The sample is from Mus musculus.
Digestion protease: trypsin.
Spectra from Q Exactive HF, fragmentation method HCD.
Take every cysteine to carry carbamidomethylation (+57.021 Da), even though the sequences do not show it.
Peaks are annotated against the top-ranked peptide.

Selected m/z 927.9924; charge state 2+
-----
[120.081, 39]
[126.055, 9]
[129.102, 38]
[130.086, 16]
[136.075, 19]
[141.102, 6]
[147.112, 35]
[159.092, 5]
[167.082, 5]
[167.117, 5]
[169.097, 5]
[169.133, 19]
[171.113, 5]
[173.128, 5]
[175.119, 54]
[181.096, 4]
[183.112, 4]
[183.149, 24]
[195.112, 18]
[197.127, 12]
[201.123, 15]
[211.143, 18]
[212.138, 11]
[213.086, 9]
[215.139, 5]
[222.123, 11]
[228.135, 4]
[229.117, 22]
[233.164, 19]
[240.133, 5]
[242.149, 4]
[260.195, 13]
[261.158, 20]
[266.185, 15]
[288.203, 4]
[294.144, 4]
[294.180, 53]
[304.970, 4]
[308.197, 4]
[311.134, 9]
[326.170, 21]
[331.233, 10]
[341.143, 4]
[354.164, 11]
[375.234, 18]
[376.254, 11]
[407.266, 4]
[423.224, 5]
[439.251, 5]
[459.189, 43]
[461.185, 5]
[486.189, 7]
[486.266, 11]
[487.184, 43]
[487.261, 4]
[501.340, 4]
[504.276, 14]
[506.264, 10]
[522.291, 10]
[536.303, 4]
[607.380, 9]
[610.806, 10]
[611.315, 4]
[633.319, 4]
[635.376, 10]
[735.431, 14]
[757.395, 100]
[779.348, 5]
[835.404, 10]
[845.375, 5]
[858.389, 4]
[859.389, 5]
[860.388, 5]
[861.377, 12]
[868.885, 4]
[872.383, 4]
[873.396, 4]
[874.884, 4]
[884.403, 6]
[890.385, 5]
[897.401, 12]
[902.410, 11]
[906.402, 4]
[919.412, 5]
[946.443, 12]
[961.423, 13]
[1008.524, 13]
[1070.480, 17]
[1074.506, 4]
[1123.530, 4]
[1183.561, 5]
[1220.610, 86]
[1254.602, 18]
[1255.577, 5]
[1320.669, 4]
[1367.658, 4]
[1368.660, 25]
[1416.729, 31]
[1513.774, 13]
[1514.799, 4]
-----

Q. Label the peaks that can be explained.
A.
y_1	147.112
y_2	260.195
y_3	331.233
y_5	501.340
y_7	735.431
y_10	1008.524
y_12	1220.610
y_12(2+)	610.806
y_14	1416.729
y_15	1513.774
y_15(2+)	757.395
b_2	229.117
b_4	439.251
b_5	536.303
b_6	635.376
y_1-H2O	129.102
y_1-NH3	130.086
a_2	201.123
a_6	607.380
int. GLA	242.149
int. PPV	294.180
int. LPP	308.197
int. DLP	326.170
int. DLPP	423.224
imm F	120.081

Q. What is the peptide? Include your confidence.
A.
1) LDLPPVPDSADFSGLAIK (0.99)

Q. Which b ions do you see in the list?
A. b2, b4, b5 and b6.

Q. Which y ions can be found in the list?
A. y1, y2, y3, y5, y7, y10, y12, y14 and y15.

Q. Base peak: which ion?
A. The ion y_15(2+) gives the peak at m/z 757.395; it corresponds to the last 15 residues (PPVPDSADFSGLAIK), charge 2+.